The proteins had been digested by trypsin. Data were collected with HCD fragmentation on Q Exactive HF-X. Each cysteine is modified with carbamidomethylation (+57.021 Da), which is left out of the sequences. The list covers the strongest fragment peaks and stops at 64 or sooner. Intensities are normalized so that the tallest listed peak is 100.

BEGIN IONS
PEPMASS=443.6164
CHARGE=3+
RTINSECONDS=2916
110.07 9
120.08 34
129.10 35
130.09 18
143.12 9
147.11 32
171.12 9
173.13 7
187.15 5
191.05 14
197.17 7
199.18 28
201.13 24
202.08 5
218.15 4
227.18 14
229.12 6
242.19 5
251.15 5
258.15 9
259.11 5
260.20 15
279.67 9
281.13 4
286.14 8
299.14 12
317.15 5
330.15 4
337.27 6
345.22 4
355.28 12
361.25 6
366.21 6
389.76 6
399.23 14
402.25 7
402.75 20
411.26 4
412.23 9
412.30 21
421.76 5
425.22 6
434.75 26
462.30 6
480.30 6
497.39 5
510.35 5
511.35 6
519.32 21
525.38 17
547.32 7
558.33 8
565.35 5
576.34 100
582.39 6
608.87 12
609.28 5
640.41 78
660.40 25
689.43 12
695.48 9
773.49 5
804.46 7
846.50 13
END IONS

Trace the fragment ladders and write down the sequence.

Precursor m/z 443.6164, charge 3+, neutral mass 1327.827 Da.

y series, read from the C-terminus, starting from water plus a proton (19.018):
y1 147.11: +128.09 = K
y2 260.20: +113.09 = L/I
y3 361.25: +101.05 = T
y4 462.30: +101.05 = T
y5 519.32: +57.02 = G
y6 576.34: +57.02 = G
y7 689.43: +113.09 = L/I
y8 804.46: +115.03 = D
Gap from the last y ion to MH+: 524.37 = a gap that this step does not resolve

For the b series, read from the N-terminus and start from a proton (1.007):
b2 242.19: +241.18 = a gap consistent with K + L/I
b3 355.28: +113.09 = L/I
b4 412.30: +57.02 = G
b5 525.38: +113.08 = L/I
b6 640.41: +115.03 = D

Together the steps give {241.18}LGLDLGGTTLK, with each open stretch written as its mass. Any L could be I.

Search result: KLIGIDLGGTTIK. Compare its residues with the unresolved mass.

241.18 Da is KL, whose residues add up to 241.179.
Its calculated mass is 1327.808 Da, and the precursor gives 1327.827.

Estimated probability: 99%
Assigned peaks: 147.11 [y1]; 260.20 [y2]; 361.25 [y3]; 462.30 [y4]; 519.32 [y5]; 576.34 [y6]; 689.43 [y7]; 345.22 [y7^2]; 804.46 [y8]; 242.19 [b2]; 355.28 [b3]; 412.30 [b4]; 525.38 [b5]; 640.41 [b6]; 129.10 [y1-H2O]; 130.09 [y1-NH3]; 558.33 [y6-H2O]; 279.67 [y6-H2O^2]; 337.27 [b3-H2O]; 497.39 [a5]; 143.12 [IG-CO internal]; 171.12 [IG internal]; 199.18 [LI-CO internal]; 201.13 [ID-CO internal]; 227.18 [LI internal]; 229.12 [ID internal]; 286.14 [GID internal]; 317.15 [GGTT internal]; 399.23 [IGID internal]